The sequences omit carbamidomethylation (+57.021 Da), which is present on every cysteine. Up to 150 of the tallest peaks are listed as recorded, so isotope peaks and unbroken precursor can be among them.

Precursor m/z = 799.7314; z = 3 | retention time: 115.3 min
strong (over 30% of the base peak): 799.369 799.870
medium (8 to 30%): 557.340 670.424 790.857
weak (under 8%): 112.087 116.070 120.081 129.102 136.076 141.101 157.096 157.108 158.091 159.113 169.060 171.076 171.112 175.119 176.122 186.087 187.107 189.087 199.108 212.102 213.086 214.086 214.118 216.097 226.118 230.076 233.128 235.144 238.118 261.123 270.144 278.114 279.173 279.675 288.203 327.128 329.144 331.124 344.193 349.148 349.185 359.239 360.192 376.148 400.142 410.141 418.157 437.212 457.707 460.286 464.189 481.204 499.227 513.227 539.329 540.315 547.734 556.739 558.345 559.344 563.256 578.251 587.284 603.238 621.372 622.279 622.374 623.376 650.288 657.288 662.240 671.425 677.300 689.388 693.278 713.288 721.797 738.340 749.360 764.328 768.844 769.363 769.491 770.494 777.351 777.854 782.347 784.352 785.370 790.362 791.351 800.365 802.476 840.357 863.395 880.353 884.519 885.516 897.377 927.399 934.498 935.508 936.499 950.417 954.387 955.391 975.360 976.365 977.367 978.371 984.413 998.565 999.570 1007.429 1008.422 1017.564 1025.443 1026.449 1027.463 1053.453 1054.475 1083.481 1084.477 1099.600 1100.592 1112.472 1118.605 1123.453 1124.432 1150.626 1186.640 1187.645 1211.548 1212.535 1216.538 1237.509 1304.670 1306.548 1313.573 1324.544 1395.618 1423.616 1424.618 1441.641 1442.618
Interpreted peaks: y1 +R 175.12, y2 +I 288.20, y3 +A 359.24, y4 +T 460.29, y5 +P 557.34, y5^2+ 279.17, y6 +I 670.42, y7 +V 769.49, y8 +D 884.52, y9 +N 998.57, y10 +T 1099.60, y11 +S 1186.64, b2 +VS 187.11, b5 +PND 513.23, b6 +H 650.29, b7 +V 749.36, b8 +N 863.40, b10 +YG 1083.48, b11 +Q 1211.55, y1-H2O 157.11, y1-NH3 158.09, y5-H2O 539.33, y5-NH3 540.32, a2 159.11, int ST-H2O 171.08, int PT-CO 171.11, int GQ 186.09, int ST 189.09, int PT 199.11, int PN 212.10, int VN 214.12, int QS 216.10, int ND 230.08, int PTA 270.14, int NY 278.11, int PND 327.13, int NDV 329.14, int TND 331.12, int YGQ 349.15, int STND 418.16, int PNDH 464.19, int PNDHV 563.26, int PNDHVN 677.30, Imm-R-NH3 112.09, Imm-Y 136.08, y1 isotope 176.12, y5^2+ isotope 279.68, y5 isotope 558.35, y5 2nd isotope 559.34, y6 isotope 671.43, y7 isotope 770.49, y8 isotope 885.52, y9 isotope 999.57, b10 isotope 1084.48, y11 isotope 1187.65
Interpretation: VSPNDHVNYGQSTNDVIPTAIR - 0.99
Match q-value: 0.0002
Measured neutral mass: 2396.172 Da
Residues whose order the peaks leave open: V1-S2, P3-D5, Y9-G10

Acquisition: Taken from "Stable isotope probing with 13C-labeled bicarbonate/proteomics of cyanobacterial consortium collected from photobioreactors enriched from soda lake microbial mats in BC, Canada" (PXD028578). Species of origin: Phormidium sp. OSCR. Digestion of the proteins employed trypsin. Mass spectrometer Q Exactive, fragmentation HCD.